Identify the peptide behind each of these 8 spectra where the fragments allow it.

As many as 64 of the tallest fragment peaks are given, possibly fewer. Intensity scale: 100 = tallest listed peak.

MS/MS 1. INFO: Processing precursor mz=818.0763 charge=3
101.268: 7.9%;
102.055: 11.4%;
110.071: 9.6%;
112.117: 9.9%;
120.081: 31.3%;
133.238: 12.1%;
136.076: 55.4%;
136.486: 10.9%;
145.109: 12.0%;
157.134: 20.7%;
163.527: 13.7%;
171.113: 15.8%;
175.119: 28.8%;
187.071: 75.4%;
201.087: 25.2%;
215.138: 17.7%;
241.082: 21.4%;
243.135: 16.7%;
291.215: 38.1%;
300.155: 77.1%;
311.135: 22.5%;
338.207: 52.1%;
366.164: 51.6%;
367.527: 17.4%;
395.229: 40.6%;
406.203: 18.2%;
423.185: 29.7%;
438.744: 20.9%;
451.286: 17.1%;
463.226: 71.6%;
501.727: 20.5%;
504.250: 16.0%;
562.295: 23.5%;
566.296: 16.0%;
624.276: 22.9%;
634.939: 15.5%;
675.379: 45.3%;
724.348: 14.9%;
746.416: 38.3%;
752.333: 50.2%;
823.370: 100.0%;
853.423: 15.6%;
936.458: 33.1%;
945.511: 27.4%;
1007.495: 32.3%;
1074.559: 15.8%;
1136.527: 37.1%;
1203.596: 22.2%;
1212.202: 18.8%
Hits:
1. [+144.1021]-YSNN[+0.9840]GAALAELEEQAALVGSGSR 0.85
2. [+144.1021]-YSN[+0.9840]NGAALAELEEQAALVGSGSR 0.10
Precursor mass error: +2.9 ppm; Explained intensity: 50%; Order not fixed by the main ion series: Y1-N4, G5-A6, Q14-A15, S20-S22
Annotation (first sequence):
175.119  y1
406.203  y4
463.226  y5
562.295  y6
675.379  y7
746.416  y8
945.511  y10
1074.559  y11
1203.596  y12
624.276  b4
752.333  b6
823.370  b7
936.458  b8
1007.495  b9
1136.527  b10
201.087  internal-AE
215.138  internal-EL-CO
243.135  internal-EL
102.055  E immonium
136.076  Y immonium
145.109  whole tag

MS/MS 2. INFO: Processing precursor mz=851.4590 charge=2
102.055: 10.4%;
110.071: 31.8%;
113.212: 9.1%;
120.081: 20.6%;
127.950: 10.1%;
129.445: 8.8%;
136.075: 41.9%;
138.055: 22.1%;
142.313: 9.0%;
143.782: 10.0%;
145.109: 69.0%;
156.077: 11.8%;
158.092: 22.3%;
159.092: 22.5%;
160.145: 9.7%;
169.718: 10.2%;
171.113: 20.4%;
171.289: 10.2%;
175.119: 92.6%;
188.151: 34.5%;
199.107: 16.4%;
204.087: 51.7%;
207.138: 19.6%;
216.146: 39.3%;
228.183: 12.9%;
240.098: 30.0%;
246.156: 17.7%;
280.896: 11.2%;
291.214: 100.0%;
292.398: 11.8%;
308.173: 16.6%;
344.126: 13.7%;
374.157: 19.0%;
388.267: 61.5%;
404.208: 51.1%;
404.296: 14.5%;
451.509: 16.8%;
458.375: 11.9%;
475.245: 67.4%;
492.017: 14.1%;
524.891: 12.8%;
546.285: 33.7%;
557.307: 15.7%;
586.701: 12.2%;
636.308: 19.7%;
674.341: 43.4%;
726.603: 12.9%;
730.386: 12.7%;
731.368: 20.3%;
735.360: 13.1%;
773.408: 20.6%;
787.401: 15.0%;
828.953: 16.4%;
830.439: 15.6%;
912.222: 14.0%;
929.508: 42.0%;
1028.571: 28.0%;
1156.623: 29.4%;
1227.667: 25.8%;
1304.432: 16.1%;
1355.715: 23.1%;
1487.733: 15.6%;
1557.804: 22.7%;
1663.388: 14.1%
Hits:
1. [+144.1021]-AMGAAQVVVT[-18.0106]DLSASR 0.30
2. [+144.1021]-AMGAAQVVVTD[-18.0106]LSASR 0.30
3. [+144.1021]-AMGAAQVVVTDLS[-18.0106]ASR 0.25
Annotation (first sequence):
175.119  y1
731.368  y7
830.439  y8
929.508  y9
1028.571  y10
1156.623  y11
1227.667  y12
1355.715  y14
216.146  b1
404.208  b3
475.245  b4
546.285  b5
674.341  b6
773.408  b7
158.092  y1-NH3
188.151  a1
145.109  whole tag

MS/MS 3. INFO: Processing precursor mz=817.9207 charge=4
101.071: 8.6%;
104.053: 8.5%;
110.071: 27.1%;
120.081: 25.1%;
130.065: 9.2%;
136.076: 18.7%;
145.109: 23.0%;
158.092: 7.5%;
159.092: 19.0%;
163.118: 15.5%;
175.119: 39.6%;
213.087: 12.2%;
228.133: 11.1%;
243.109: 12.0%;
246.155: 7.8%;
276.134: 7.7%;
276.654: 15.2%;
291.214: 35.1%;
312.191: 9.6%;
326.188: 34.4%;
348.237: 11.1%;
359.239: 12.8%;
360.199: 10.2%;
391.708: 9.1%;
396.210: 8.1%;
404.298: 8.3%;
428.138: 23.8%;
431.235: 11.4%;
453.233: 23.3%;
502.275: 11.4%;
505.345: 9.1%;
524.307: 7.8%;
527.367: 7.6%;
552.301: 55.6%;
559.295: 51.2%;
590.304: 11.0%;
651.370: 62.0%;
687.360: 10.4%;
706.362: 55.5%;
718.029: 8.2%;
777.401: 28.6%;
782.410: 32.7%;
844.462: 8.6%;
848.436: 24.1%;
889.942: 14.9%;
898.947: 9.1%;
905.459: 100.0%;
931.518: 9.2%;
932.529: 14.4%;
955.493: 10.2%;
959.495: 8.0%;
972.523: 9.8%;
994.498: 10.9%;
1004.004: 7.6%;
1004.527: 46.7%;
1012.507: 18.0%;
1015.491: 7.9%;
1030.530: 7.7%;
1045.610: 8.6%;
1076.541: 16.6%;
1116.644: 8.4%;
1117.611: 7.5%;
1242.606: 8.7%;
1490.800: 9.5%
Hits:
1. [+144.1021]-NHGVVMPDANK[+144.1021]EN[+0.9840]TLNQLVGAAFGAAGQR 0.55
2. [+144.1021]-NHGVVMPDAN[+0.9840]K[+144.1021]ENTLNQLVGAAFGAAGQR 0.35
Annotation (first sequence):
175.119  y1
360.199  y3
431.235  y4
502.275  y5
559.295  y6
706.362  y7
777.401  y8
848.436  y9
905.459  y10
1004.527  y11
1117.611  y12
396.210  b2
453.233  b3
552.301  b4
276.654  b4 2+
651.370  b5
326.188  b5 2+
782.410  b6
391.708  b6 2+
994.498  b8
898.947  b14 2+
955.493  b15 2+
1012.507  b16 2+
1076.541  b17 2+
718.029  b17 3+
158.092  y1-NH3
889.942  b14-H2O 2+
1004.004  b16-NH3 2+
524.307  a4
213.087  internal-PD
228.133  internal-LN
243.109  internal-NQ
276.134  internal-AFG
101.071  Q immonium
104.053  M immonium
110.071  H immonium
120.081  F immonium
145.109  whole tag

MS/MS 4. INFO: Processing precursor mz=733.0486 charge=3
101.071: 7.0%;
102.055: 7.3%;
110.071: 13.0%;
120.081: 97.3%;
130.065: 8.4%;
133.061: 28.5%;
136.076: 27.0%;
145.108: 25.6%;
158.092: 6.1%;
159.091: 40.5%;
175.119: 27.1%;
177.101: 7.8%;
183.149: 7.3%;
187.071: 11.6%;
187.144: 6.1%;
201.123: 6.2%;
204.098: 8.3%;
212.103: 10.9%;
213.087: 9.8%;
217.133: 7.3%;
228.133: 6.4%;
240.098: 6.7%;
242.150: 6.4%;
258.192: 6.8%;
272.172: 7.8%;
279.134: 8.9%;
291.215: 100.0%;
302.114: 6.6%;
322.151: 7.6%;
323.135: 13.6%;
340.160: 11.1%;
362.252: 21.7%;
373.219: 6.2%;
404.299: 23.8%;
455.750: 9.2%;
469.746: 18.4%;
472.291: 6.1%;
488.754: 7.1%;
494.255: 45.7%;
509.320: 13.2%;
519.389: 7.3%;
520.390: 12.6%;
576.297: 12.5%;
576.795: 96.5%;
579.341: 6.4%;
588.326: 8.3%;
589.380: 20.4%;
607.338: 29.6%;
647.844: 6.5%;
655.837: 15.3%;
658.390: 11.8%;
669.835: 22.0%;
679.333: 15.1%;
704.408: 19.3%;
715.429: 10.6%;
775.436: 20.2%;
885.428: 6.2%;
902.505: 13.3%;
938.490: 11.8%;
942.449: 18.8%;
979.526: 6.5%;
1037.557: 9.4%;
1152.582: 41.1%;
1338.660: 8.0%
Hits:
1. [+144.1021]-MFAIYDGFEGFAN[+0.9840]GQIK[+144.1021] 0.75
Annotation:
291.215  y1
404.299  y2
589.380  y4
704.408  y5
775.436  y6
979.526  y8
494.255  b3
607.338  b4
885.428  b6
942.449  b7
579.341  a4
101.071  Q immonium
102.055  E immonium
120.081  F immonium
136.076  Y immonium
145.108  whole tag

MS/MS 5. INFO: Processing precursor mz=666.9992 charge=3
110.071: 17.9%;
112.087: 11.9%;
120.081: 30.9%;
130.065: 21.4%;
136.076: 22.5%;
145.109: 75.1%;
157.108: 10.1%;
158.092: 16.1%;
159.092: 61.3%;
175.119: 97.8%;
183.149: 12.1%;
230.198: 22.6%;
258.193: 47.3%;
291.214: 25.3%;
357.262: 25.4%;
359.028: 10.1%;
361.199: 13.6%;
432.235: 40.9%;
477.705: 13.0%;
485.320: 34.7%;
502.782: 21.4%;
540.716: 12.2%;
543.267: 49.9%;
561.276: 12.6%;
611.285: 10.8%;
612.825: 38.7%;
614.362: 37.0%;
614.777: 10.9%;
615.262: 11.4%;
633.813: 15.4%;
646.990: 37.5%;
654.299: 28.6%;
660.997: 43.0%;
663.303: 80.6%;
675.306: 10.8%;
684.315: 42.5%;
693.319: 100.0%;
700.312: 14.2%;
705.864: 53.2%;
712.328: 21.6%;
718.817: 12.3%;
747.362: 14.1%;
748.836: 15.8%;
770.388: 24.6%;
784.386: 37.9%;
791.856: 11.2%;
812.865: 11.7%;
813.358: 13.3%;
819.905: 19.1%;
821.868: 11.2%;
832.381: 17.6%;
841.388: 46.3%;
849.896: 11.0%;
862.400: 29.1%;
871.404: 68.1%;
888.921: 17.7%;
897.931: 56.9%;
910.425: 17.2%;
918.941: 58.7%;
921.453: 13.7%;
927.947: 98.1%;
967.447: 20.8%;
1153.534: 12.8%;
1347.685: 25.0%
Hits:
1. [+144.1021]-IVQEPLGLGYWEAWR with a calcium ion in place of two protons (+37.947 Da) (unlocalised) 0.90
Annotation:
175.119  y1
361.199  y2
432.235  y3
561.276  y4
747.362  y5
910.425  y6
967.447  y7
1347.685  y11
821.868  y13 2+
871.404  y14 2+
258.193  b1
357.262  b2
485.320  b3
157.108  y1-H2O
158.092  y1-NH3
543.267  y4-H2O
748.836  y12-H2O 2+
812.865  y13-H2O 2+
813.358  y13-NH3 2+
862.400  y14-H2O 2+
230.198  a1
660.997  p-H2O 3+
112.087  R-NH3 immonium
136.076  Y immonium
159.092  W immonium
145.109  whole tag

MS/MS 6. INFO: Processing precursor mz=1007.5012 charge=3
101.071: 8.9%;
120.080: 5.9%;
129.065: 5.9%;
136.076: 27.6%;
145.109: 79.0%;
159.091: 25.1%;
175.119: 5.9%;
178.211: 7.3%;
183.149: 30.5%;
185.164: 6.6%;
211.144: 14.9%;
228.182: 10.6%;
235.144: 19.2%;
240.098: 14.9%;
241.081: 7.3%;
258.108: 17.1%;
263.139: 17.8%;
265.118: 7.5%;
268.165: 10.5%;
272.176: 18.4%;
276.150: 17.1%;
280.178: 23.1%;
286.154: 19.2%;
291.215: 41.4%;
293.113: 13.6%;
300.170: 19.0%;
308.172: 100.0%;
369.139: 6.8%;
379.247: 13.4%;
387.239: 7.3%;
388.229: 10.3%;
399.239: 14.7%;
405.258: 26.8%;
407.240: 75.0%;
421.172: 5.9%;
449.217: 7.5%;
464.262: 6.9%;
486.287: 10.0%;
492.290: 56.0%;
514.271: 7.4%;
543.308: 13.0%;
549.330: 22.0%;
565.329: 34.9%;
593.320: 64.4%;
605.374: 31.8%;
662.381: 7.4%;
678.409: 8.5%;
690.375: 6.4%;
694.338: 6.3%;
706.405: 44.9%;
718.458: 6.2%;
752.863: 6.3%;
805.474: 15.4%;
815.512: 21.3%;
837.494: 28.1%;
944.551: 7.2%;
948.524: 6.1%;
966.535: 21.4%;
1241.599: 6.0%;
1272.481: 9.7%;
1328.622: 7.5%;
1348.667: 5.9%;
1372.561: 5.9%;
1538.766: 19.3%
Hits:
1. [+144.1021]-YVWLVYEQEQPLSC[+57.0215]DEPILSNK[+144.1021] with a sodium ion in place of a proton (+21.982 Da) (unlocalised) 0.90
Annotation:
291.215  y1
405.258  y2
492.290  y3
605.374  y4
718.458  y5
815.512  y6
966.535  y7
1241.599  y9
1328.622  y10
1538.766  y12
308.172  b1
407.240  b2
593.320  b3
706.405  b4
805.474  b5
388.229  y2-NH3
948.524  y7-H2O
280.178  a1
379.247  a2
565.329  a3
678.409  a4
183.149  internal-PL-CO
211.144  internal-PL
235.144  internal-VY-CO
240.098  internal-EQ-H2O
258.108  internal-EQ
263.139  internal-VY
265.118  internal-YE-CO
272.176  internal-WL-CO
286.154  internal-VW
293.113  internal-YE
300.170  internal-WL
399.239  internal-VWL
421.172  internal-YEQ
101.071  Q immonium
136.076  Y immonium
159.091  W immonium
145.109  whole tag

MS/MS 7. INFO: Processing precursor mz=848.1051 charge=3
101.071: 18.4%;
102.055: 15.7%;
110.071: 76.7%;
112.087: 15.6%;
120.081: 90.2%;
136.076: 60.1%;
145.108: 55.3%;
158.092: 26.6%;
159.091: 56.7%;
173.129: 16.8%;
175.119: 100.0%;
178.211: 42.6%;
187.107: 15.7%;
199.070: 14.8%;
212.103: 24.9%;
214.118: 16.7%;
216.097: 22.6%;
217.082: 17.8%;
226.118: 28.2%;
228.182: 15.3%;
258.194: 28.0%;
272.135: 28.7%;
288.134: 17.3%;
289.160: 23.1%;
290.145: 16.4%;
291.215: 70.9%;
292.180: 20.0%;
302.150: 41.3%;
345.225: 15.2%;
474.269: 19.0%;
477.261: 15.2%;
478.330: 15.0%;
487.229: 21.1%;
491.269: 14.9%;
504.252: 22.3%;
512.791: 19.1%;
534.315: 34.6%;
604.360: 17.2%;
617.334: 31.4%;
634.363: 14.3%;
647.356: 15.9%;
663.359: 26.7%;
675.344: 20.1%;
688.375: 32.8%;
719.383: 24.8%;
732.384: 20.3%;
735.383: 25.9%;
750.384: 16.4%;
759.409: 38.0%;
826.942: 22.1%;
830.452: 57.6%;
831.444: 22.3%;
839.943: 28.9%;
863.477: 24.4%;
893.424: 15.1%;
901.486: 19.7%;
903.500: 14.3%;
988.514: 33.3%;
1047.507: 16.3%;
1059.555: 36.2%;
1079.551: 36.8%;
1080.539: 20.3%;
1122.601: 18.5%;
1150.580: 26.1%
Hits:
1. K[+144.1021]NFESLSEAFSVASAAAALSQNR 0.65
2. [+144.1021]-KNFESLSEAFSVASAAAALSQNR 0.35
Annotation (first sequence):
175.119  y1
289.160  y2
504.252  y4
617.334  y5
688.375  y6
759.409  y7
830.452  y8
901.486  y9
988.514  y10
1059.555  y11
732.384  y15 2+
534.315  b3
663.359  b4
750.384  b5
863.477  b6
1079.551  b8
1150.580  b9
158.092  y1-NH3
272.135  y2-NH3
487.229  y4-NH3
187.107  internal-SV
199.070  internal-ES-H2O
214.118  internal-AAA
216.097  internal-SQ
217.082  internal-ES
101.071  Q immonium
102.055  E immonium
112.087  R-NH3 immonium
120.081  F immonium
145.108  whole tag

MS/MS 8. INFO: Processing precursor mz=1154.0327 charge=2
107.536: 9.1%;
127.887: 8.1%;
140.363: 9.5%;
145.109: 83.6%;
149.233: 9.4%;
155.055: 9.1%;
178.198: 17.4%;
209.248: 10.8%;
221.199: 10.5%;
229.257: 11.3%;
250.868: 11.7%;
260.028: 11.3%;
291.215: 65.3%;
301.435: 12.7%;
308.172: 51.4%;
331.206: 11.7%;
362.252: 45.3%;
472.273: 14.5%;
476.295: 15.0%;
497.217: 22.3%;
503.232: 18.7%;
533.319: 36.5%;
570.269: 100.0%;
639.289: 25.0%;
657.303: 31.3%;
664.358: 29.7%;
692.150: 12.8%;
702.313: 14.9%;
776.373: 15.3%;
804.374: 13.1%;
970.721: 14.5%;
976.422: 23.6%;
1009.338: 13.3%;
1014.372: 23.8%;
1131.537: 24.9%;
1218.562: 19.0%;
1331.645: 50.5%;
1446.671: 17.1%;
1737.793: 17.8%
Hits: no peptide assigned

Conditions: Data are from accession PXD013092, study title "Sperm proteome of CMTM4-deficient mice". The material is from Mus musculus. Conditions of this sample: material: sperm; itraq mix: Cmtm4 knockout and wild type. enzyme=trypsin. The instrument was Q Exactive.